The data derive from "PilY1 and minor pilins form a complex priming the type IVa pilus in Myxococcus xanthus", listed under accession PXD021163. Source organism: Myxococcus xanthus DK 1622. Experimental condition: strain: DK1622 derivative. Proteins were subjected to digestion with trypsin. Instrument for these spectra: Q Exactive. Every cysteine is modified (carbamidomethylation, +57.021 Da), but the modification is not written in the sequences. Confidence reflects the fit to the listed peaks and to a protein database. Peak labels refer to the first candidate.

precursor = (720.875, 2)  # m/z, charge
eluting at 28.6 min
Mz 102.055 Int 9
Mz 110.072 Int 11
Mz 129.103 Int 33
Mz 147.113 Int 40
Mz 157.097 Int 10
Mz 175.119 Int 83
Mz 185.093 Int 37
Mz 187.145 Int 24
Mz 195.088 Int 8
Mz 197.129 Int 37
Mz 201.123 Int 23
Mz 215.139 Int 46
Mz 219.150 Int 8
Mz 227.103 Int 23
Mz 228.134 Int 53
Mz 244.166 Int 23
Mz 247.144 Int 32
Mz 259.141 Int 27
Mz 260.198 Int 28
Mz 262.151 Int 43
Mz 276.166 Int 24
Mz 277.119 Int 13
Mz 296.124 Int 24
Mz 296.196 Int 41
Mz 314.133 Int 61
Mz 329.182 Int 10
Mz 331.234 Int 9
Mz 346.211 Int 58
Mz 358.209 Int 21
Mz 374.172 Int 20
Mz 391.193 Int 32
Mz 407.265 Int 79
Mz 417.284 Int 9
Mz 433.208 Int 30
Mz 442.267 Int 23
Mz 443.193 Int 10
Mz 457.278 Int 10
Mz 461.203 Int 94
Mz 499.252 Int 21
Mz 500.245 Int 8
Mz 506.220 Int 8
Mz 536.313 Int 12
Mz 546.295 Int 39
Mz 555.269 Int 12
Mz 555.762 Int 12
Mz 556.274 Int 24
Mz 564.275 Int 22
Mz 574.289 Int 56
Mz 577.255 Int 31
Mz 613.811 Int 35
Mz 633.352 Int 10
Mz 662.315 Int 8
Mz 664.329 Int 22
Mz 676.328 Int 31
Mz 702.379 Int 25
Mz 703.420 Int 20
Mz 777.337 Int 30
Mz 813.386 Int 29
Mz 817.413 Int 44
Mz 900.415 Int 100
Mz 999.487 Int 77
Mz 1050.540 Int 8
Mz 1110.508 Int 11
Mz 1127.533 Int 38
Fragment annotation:
y8 900.415
y1 175.119
y9 999.487
VQ internal 228.134
b2 215.139
y2 262.151
b3-H2O 296.196
y10 1127.533
b2-H2O 197.129
y11++ 613.811
y3 391.193
y5 577.255
y6 676.328
y7 813.386
a2 187.145
TV internal 201.123
b4 442.267
y10++ 564.275
y12++ 664.329
y3-NH3 374.172
y10-H2O++ 555.269
y10-NH3++ 555.762
H immonium 110.072
y10-NH3 1110.508
TVQ internal 329.182
E immonium 102.055
y4 506.220
y9++ 500.245
Peptide call: ITVQVSHVADESR (almost certain)
Modified residues: none
Chemical formula: C60H101N19O22
Monoisotopic mass: 1439.7369 Da
Explained intensity: 47%
Bond coverage: 12 of 12
Taxon: Myxococcus xanthus
Residues the ladder does not order: none